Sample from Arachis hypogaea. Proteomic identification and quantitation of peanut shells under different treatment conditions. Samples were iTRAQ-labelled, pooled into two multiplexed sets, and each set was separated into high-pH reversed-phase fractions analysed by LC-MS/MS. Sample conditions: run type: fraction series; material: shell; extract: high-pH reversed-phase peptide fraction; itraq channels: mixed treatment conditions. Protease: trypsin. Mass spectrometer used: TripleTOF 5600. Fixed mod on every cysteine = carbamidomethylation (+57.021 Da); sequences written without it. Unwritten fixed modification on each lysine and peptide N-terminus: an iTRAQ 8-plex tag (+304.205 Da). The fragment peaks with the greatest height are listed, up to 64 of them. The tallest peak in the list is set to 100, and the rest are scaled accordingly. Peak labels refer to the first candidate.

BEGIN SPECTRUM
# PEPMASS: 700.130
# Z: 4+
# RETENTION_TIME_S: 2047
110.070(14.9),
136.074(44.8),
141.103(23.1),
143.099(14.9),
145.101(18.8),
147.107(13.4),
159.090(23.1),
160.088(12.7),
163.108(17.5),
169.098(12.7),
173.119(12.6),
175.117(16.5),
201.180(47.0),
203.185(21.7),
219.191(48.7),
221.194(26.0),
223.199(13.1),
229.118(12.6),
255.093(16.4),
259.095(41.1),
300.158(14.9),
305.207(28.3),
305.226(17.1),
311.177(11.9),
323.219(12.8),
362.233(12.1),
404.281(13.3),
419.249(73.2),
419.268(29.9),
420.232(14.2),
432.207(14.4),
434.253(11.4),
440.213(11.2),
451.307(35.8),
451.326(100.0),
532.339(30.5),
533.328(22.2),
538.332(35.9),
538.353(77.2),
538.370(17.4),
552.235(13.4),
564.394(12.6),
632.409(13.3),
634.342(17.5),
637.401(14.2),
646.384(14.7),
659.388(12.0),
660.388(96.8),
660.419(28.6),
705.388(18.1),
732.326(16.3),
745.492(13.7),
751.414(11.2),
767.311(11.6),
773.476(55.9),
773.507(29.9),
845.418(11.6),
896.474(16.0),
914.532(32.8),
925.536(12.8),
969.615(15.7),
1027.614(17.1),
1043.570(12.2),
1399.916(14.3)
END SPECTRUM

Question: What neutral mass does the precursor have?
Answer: (m/z − 1.00728) × 4 = 2796.491 Da.

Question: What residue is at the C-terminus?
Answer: K, that is, lysine.

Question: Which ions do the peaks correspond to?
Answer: [(136.074, "immonium Y"), (419.249, "b1"), (440.213, "internal-PVNE"), (451.326, "y1"), (532.339, "b2"), (538.353, "y2"), (632.409, "a3"), (660.388, "b3"), (745.492, "a4"), (773.476, "b4"), (914.532, "y5"), (969.615, "b6"), (1027.614, "y6")]

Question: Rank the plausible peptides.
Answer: NLQLPVNEEESNVLYNVSK (secure, 99%)

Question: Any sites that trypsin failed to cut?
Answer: Zero.

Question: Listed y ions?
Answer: y1, y2, y5 and y6.